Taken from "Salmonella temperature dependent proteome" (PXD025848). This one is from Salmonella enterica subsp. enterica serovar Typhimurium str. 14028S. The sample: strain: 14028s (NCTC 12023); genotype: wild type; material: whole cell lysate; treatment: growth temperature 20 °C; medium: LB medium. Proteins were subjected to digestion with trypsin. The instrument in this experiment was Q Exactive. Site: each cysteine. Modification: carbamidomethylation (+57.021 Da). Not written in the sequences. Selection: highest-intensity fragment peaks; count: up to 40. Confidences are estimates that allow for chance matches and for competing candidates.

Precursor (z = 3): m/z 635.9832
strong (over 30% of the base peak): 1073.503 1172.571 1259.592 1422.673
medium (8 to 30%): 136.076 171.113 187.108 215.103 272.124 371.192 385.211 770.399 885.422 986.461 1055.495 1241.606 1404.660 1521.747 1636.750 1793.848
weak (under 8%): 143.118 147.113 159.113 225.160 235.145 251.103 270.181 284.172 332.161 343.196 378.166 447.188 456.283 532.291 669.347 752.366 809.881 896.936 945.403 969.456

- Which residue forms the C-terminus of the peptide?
  Lysine [K].

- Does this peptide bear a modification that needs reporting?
  None.

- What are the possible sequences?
  1. LGVDVYSVSTDTHFTHK (secure)

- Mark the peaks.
  136.076: Imm-Y | 143.118: a2 | 147.113: y1 | 159.113: int(SV-CO) | 171.113: b2 | 187.108: int(SV) | 215.103: int(VD) | 251.103: int(YS) | 270.181: b3 | 272.124: int(GVD) | 284.172: y2 | 371.192: int(GVDV) | 378.166: int(DVY) | 385.211: b4 | 532.291: y4 | 669.347: y5 | 752.366: b14-H2O++ | 770.399: y6 | 809.881: y14-H2O++ | 885.422: y7 | 896.936: y16++ | 969.456: y8-NH3 | 986.461: y8 | 1055.495: y9-H2O | 1073.503: y9 | 1172.571: y10 | 1241.606: y11-H2O | 1259.592: y11 | 1404.660: y12-H2O | 1422.673: y12 | 1521.747: b14 | 1636.750: y14

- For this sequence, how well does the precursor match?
  Theory gives m/z 635.9829; the error is then +0.5 ppm.

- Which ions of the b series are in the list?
  b2, b3, b4 and b14.

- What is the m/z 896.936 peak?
  You are looking at y16++ at m/z 896.936, which corresponds to the last 16 residues (GVDVYSVSTDTHFTHK), charge 2+.

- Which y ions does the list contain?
  y1, y2, y4, y5, y6, y7, y8, y9, y10, y11, y12, y14 and y16.